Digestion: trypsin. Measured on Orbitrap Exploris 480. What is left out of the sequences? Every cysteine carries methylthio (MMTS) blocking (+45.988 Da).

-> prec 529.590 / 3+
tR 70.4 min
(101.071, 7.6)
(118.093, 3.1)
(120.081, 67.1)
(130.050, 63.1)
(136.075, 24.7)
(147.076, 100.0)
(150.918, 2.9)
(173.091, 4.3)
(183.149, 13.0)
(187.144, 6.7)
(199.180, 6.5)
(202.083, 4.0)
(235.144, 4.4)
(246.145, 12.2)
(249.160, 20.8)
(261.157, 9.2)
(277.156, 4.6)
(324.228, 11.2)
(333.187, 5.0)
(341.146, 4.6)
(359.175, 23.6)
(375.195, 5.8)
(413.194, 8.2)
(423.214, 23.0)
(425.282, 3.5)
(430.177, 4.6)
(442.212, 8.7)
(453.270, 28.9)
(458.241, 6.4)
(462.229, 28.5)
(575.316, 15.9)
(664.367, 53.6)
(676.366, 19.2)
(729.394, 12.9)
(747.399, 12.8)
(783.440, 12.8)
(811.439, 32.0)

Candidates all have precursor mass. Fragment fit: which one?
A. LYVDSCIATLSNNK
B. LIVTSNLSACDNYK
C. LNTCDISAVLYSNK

Choice A, LYVDSCIATLSNNK. b and y ions matched: 7 for A, 0 for B and 1 for C.

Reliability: near certain
Ion assignments: 261.157 = y_2; 375.195 = y_3; 462.229 = y_4; 575.316 = y_5; 676.366 = y_6; 747.399 = y_7; 277.156 = b_2; 729.394 = y_7-H2O; 249.160 = a_2; 136.075 = imm(Y)